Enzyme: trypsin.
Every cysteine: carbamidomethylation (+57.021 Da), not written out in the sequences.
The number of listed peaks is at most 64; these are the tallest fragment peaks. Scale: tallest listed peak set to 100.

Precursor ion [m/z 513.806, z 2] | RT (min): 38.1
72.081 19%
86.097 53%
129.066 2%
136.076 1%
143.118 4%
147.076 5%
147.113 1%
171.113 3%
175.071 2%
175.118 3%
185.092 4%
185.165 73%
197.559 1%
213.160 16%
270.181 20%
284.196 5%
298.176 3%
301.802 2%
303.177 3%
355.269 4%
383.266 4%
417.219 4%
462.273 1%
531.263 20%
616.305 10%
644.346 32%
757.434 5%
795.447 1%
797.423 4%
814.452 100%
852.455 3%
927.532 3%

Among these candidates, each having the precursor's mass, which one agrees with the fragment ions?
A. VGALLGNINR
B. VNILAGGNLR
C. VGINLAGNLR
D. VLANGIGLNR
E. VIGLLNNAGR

VIGLLNNAGR, option E.

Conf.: 99%
Interpreted peaks:
814.452 y8
185.165 a2
86.097 imm(L/I)
644.346 y6
531.263 y5
270.181 b3
72.081 imm(V)
213.160 b2
757.434 y7
284.196 internal IGL
417.219 y4
355.269 a4
797.423 y8-NH3
383.266 b4
143.118 internal IG-CO
927.532 y9
171.113 internal IG
175.118 y1
303.177 y3
129.066 internal AG